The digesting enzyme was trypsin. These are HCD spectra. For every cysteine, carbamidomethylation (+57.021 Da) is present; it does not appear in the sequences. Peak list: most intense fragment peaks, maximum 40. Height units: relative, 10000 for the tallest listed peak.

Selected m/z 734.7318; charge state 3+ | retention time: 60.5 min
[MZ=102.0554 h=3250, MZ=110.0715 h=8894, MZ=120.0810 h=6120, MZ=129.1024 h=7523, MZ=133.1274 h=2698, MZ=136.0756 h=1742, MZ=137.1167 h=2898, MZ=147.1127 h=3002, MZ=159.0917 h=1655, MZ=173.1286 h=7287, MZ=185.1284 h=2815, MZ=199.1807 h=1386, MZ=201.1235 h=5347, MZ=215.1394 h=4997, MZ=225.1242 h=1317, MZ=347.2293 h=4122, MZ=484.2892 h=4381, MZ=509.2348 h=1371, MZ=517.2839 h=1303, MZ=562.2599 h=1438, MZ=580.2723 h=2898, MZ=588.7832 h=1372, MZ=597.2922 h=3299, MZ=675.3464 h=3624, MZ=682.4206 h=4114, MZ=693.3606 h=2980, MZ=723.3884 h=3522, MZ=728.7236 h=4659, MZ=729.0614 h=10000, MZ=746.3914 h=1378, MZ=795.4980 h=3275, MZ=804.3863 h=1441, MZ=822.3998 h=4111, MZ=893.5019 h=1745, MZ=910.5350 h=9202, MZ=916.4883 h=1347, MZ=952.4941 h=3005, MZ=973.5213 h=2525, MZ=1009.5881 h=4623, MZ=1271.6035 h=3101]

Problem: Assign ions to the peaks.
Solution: y1 +K 147.1127; y3 +SL 347.2293; y4 +H 484.2892; y6 +VV 682.4206; y8 +DL 910.5350; b4 509.2348; b5 +A 580.2723; b6 +L 693.3606; b7 +E 822.3998; b10^2+ +KNE 597.2922; y1-H2O 129.1024; y8-NH3 893.5019; b2-H2O 225.1242; b5-H2O 562.2599; b6-H2O 675.3464; b7-H2O 804.3863; b10-NH3^2+ 588.7832; a1 102.0554; a2 215.1394; p-H2O^3+ 728.7236; p-NH3^3+ 729.0614; int SL-CO 173.1286; int AL 185.1284; int SL 201.1235; imm H 110.0715

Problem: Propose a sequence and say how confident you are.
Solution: ELEHALEKNEVDLVVHSLK 99%

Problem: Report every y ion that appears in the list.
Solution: y1, y3, y4, y6 and y8.

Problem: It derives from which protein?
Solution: Porphobilinogen deaminase (HMBS, P08397), residues 80 to 98.